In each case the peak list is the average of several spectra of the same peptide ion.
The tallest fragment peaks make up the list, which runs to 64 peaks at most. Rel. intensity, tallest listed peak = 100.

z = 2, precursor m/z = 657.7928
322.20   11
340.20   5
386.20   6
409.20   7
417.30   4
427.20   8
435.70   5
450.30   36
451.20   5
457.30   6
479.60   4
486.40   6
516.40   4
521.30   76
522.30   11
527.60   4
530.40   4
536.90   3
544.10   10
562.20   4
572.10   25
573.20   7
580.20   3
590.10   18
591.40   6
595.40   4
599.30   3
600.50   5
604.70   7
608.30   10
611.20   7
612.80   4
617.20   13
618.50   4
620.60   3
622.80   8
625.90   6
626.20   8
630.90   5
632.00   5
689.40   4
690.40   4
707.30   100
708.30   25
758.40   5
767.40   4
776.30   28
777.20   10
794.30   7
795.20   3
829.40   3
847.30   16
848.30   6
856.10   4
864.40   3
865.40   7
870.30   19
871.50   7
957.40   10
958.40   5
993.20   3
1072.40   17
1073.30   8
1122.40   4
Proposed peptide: EIDSYWAQM(ox)R (99%)
Mods: oxidation on M9; Chemical formula: C57H83N15O19S; Calculated mass: 1313.5710 Da; Explained intensity: 65%; Protein match: Pyruvate carboxylase (pyr1, Q9UUE1)
Marked peaks:
y2: 322.20
b3-H2O: 340.20
b4-H2O: 427.20
y6^2+: 435.70
y3: 450.30
y3 M+1: 451.20
y4: 521.30
y4 M+1: 522.30
b5: 608.30
y5-NH3: 690.40
y5: 707.30
y5 M+1: 708.30
b6-H2O: 776.30
b6-H2O M+1: 777.20
b6: 794.30
b6 M+1: 795.20
b7-H2O: 847.30
b7-H2O M+1: 848.30
b7: 865.40
y6: 870.30
y7: 957.40
y7 M+1: 958.40
y8: 1072.40
y8 M+1: 1073.30
b9-H2O: 1122.40

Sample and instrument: Sample origin: Schizosaccharomyces pombe. Spectra were acquired by CID fragmentation. Fragment tolerance: 0.5 m/z.